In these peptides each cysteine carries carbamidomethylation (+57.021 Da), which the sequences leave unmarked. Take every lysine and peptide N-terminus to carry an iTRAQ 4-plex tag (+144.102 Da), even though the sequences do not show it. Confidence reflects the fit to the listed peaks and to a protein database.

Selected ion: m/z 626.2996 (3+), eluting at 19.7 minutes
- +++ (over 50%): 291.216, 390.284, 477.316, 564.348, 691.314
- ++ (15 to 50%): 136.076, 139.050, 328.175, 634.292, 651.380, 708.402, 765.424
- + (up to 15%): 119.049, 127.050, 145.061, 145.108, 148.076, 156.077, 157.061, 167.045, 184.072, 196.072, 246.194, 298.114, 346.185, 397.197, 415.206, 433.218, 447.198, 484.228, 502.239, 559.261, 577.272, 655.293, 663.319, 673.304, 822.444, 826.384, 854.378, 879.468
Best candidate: GGSSSGGGYGSGGGGSSSVK
P(correct): 99%
Monoisotopic mass: 1875.8802 Da
Share of listed intensity explained: 85%
Bond coverage: 15 of 19
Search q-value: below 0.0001
Source protein: Keratin, type II cytoskeletal 2 epidermal (KRT2, P35908)
Position in protein: 604-623
Taxon: Homo sapiens
Fragment annotation: 691.31 is b8; 291.22 is y1; 477.32 is y3; 390.28 is y2; 564.35 is y4; 136.08 is Y immonium; 651.38 is y5; 634.29 is b7; 708.40 is y6; 765.42 is y7; 328.18 is b3-H2O; 502.24 is b5-H2O; 415.21 is b4-H2O; 822.44 is y8; 127.05 is int(GS-H2O); 145.06 is int(GS); 854.38 is b9; 663.32 is a8; 559.26 is b6-H2O; 346.19 is b3; 826.38 is a9; 879.47 is y9; 673.30 is b8-H2O; 145.11 is intact tag; 433.22 is b4; 577.27 is b6

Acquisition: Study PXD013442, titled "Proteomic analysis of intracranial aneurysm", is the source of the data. The sample was prepared from Homo sapiens. Conditions of this sample: material: brain vessel tissue; groups in itraq mix: control and three intracranial aneurysm subgroups (pooled). Protease: trypsin. For these measurements the instrument was LTQ Orbitrap and fragmentation was done by HCD.